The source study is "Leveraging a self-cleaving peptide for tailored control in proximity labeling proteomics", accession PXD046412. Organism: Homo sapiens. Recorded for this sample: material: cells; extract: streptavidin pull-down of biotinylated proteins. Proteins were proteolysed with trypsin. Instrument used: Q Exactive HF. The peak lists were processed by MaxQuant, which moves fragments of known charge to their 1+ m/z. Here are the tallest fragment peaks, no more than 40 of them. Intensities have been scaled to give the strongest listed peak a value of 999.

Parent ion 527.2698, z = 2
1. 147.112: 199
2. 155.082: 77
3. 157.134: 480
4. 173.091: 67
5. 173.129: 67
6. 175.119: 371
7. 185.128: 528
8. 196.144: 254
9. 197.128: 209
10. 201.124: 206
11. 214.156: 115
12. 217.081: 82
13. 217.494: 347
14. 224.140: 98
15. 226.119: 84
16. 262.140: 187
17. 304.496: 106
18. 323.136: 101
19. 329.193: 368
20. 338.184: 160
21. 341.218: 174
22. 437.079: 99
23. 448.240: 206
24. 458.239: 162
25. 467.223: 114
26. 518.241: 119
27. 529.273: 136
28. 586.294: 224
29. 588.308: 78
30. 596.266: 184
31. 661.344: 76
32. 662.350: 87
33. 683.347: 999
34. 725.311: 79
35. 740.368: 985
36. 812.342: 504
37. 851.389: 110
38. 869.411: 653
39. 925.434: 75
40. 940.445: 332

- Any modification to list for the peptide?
  No, none to report.

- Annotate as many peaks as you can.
  int(GP) at 155.082 | a2+ at 157.134 | y1+ at 175.119 | b2+ at 185.128 | int(PGA) at 226.119 | y3+ at 329.193 | y4+ at 458.239 | y5+ at 529.273 | y6+ at 586.294 | y7+ at 683.347 | y8+ at 740.368 | y9+ at 869.411 | y10+ at 940.445

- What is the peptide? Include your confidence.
  #1 LAEGPGAEGPR (0.99)

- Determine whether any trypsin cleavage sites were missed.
  None present.

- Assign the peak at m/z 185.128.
  At m/z 185.128: b2+, corresponding to the first 2 residues (LA), charge 1+.